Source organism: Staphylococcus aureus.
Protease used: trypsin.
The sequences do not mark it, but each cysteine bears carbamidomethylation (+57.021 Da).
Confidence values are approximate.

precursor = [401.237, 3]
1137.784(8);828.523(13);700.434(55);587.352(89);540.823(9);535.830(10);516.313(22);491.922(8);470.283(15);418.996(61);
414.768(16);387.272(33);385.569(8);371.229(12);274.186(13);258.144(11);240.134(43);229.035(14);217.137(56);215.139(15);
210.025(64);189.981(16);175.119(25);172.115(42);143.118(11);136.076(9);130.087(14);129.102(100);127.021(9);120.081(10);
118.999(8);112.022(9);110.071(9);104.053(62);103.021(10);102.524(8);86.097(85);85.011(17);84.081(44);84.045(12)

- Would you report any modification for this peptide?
  No.

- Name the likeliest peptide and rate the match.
  MIEKIAELVR
Confidence: 0.99
Could also be: -

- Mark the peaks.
  84.045 [imm. E-H2O]; 84.081 [imm. K-NH3]; 86.097 [imm. L/I]; 104.053 [imm. M]; 175.119 [y1]; 217.137 [a2]; 240.134 [internal EK-H2O]; 258.144 [internal EK]; 274.186 [y2]; 371.229 [internal IEK]; 387.272 [y3]; 414.768 [y7²⁺]; 470.283 [y8-H2O²⁺]; 516.313 [y4]; 535.830 [y9²⁺]; 587.352 [y5]; 700.434 [y6]; 828.523 [y7]